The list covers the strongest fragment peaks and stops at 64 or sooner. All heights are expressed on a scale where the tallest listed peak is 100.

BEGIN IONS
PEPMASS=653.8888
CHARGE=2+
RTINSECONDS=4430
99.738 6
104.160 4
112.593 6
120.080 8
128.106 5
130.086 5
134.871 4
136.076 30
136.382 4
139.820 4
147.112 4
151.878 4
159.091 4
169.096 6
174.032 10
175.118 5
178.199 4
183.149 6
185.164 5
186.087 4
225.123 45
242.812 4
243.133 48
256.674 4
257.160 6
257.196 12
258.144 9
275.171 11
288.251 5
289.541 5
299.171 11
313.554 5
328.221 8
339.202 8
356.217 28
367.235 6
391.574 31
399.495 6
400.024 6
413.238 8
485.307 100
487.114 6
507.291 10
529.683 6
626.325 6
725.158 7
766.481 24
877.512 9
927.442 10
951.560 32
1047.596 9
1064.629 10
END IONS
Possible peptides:
- [Acetyl]-SLLGQLPAPIQK (confident, 99%)
Share of listed intensity explained: 60%
Cleavages seen: 7 of 11
Observed mass: 1305.763 Da
Peak labels: {"y1-NH3": 130.086, "y1": 147.112, "int(PA)": 169.096, "int(GQ)": 186.087, "b2-H2O": 225.123, "b2": 243.133, "y2-H2O": 257.160, "y2-NH3": 258.144, "y2": 275.171, "int(LGQ)": 299.171, "a3": 328.221, "int(QLP)": 339.202, "b3": 356.217, "b4": 413.238, "y4": 485.307, "int(PAPIQ)": 507.291, "y7": 766.481, "y8-NH3": 877.512, "y9": 951.560}

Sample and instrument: The sample comes from Schistosoma mansoni. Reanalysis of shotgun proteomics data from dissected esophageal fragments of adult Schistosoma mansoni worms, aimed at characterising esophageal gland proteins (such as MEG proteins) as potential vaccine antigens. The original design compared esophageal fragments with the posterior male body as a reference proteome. Conditions of this sample: material: esophageal fragment of adult worm; time: adult, 45 days after mouse infection. The protease used was trypsin. Measurements were performed with Q Exactive HF as the instrument.